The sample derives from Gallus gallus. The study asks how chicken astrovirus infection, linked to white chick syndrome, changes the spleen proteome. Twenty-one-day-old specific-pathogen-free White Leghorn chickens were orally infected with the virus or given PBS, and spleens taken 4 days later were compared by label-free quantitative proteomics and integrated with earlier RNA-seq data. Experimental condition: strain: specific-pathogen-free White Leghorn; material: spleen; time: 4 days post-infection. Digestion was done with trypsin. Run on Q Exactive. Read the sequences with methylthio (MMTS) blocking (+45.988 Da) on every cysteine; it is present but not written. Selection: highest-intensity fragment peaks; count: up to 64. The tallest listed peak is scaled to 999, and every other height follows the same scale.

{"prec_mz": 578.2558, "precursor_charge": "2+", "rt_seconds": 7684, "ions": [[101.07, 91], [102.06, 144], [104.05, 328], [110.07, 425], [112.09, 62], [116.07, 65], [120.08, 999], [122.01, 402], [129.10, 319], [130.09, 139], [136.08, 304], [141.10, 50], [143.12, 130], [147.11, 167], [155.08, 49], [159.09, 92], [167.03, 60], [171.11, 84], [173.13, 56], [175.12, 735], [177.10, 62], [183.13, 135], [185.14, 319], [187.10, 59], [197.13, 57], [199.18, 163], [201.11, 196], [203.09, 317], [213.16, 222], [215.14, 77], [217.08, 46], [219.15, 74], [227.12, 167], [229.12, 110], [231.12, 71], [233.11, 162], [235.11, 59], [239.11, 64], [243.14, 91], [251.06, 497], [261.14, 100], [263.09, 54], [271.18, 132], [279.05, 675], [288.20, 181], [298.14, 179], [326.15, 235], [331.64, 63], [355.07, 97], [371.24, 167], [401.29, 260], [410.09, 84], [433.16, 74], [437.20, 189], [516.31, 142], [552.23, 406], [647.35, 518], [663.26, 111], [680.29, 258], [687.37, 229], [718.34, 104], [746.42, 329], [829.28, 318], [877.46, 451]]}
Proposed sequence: CEMVMDILR
Posterior probability: 0.99
Runners-up: none found
Modified residues: only the fixed ones; Elemental formula: C46H82N12O14S4; Monoisotopic mass: 1154.4956 Da; Explained intensity: 31%; Protein: Far upstream element-binding protein 2 (KHSRP, Q8UVD9); Residues: 359-367; Species: Gallus gallus; Order not fixed by the main ion series: C1-E2
Peak identities: immonium E = 102.06, immonium M = 104.05, immonium R-NH3 = 112.09, y(1) = 175.12, y(2)-NH3 = 271.18, b(2) = 279.05, y(2) = 288.20, y(3) = 401.29, b(3) = 410.09, y(4) = 516.31, y(5) = 647.35, y(6) = 746.42, y(7) = 877.46